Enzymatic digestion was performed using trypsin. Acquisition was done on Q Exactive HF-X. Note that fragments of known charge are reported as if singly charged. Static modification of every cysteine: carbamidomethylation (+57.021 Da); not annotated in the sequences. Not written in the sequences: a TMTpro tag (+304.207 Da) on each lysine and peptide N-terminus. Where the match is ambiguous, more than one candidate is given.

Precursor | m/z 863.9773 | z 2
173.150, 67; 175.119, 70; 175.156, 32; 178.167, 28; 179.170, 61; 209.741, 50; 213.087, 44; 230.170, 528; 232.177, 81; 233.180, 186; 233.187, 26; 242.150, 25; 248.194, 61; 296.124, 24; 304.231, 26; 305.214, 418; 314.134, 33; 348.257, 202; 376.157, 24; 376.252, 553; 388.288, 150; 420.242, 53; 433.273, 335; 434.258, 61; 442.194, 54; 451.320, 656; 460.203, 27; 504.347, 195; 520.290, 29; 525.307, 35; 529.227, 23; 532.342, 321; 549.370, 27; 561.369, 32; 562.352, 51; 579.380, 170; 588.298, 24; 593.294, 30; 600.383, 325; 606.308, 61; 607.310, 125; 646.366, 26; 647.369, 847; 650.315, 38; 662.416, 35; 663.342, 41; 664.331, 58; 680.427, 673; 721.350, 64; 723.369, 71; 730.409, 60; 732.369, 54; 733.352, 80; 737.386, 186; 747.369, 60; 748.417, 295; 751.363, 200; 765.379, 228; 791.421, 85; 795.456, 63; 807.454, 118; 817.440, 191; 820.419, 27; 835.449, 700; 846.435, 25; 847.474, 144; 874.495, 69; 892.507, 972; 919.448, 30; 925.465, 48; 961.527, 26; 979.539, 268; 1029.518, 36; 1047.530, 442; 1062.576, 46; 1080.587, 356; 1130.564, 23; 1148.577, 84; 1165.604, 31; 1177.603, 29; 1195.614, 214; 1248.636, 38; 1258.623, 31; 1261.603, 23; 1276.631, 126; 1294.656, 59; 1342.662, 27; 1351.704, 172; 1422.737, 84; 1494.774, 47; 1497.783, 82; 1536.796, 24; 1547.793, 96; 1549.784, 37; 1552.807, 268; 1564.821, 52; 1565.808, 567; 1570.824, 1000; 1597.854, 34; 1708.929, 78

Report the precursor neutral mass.
1725.940 Da, obtained as 2 × (m/z − 1.00728).

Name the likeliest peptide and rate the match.
AGVDTSPDTQK
P(correct): 0.99
Lower-ranked matches: n/a

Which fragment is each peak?
int. PD = 213.087, int. PDT-H2O = 296.124, whole tag = 305.214, int. PDT = 314.134, a(1) = 348.257, b(1) = 376.252, b(2) = 433.273, int. PDTQ = 442.194, y(1) = 451.320, a(3) = 504.347, b(3) = 532.342, y(2)-H2O = 561.369, y(2)-NH3 = 562.352, y(2) = 579.380, b(4) = 647.369, y(3)-H2O = 662.416, y(3) = 680.427, b(5)-H2O = 730.409, b(5) = 748.417, y(4) = 795.456, a(6) = 807.454, b(6)-H2O = 817.440, b(6) = 835.449, y(5)-H2O = 874.495, y(5) = 892.507, y(6)-H2O = 961.527, y(6) = 979.539, b(8)-H2O = 1029.518, b(8) = 1047.530, y(7)-H2O = 1062.576, y(7) = 1080.587, b(9)-H2O = 1130.564, b(9) = 1148.577, y(8)-H2O = 1177.603, y(8) = 1195.614, a(10) = 1248.636, b(10)-H2O = 1258.623, b(10) = 1276.631, y(10) = 1351.704